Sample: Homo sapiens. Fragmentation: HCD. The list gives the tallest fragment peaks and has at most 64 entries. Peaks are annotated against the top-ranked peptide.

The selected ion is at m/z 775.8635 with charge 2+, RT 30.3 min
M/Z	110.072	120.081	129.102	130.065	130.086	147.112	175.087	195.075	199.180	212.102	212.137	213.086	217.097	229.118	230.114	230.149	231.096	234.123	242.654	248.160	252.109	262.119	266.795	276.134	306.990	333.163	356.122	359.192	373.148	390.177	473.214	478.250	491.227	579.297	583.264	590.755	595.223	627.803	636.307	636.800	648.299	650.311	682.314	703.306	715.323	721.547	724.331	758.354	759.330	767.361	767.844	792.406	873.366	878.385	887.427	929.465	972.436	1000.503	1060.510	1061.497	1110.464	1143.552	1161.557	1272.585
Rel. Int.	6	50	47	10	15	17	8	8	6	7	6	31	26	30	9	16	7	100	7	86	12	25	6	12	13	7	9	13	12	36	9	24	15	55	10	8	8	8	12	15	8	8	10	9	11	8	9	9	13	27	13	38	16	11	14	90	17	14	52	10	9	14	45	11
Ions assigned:
m/z 110.072: imm(H)
m/z 120.081: imm(F)
m/z 129.102: y1-H2O
m/z 130.086: y1-NH3
m/z 147.112: y1
m/z 212.102: QT-H2O internal
m/z 213.086: TE-H2O internal
m/z 230.114: QT internal
m/z 230.149: y2-H2O
m/z 231.096: TE internal
m/z 234.123: a2
m/z 248.160: y2
m/z 252.109: HN internal
m/z 262.119: b2
m/z 276.134: FQ internal
m/z 359.192: y3-H2O
m/z 373.148: b3-NH3
m/z 390.177: b3
m/z 473.214: b4-H2O
m/z 478.250: y4
m/z 491.227: b4
m/z 579.297: y5
m/z 636.307: y11-H2O 2+
m/z 636.800: y11-NH3 2+
m/z 759.330: b6
m/z 767.361: precursor-NH3 2+
m/z 792.406: y7
m/z 873.366: b7
m/z 929.465: y8
m/z 972.436: b8
m/z 1060.510: y9
m/z 1143.552: y10-H2O
m/z 1161.557: y10
m/z 1272.585: y11-NH3
Rank 1: NFQTMHNVTTETK - near certain, 99%
Formula: C65H103N19O23S
Intensity explained: 75%
Source protein: Lactosylceramide alpha-2,3-sialyltransferase (ST3GAL5, Q9UNP4)
Observed mass: 1549.712 Da
Stretches of unproven order: N1-F2, T10-E11